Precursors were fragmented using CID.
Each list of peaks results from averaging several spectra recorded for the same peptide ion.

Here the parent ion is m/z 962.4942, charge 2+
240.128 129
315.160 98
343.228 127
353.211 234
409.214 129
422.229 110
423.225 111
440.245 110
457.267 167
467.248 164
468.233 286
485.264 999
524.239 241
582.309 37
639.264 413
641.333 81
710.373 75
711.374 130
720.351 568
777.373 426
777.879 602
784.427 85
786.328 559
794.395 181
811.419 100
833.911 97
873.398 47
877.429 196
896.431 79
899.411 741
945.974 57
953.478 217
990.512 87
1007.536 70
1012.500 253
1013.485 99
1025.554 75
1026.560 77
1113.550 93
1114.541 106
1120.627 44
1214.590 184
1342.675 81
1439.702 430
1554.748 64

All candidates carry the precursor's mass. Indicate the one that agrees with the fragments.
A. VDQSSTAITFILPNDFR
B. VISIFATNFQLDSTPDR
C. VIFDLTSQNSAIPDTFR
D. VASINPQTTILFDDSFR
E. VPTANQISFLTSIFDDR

It's D: VASINPQTTILFDDSFR. Per candidate, the matched b and y ions number 0 for A, 0 for B, 1 for C, 17 for D and 2 for E.

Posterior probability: 0.99
Fragment matches: b5 = 485.26, y7 = 899.41, y13++ 13C = 777.88, y12++ = 720.35, y6 = 786.33, y12 = 1439.70, y13++ = 777.37, y5 = 639.26, b5-NH3 = 468.23, y8 = 1012.50, y4 = 524.24, b4-H2O = 353.21, precursor-H2O++ = 953.48, y15++ = 877.43, y10 = 1214.59, b8-NH3 = 794.40, a5 = 457.27, b3-H2O = 240.13, y3 = 409.21, y9 13C = 1114.54, b8 = 811.42, int SIN = 315.16, y14++ = 833.91, y9 = 1113.55, b10 13C = 1026.56, b7 = 710.37, b10 = 1025.55, b10-H2O = 1007.54, b11-H2O = 1120.63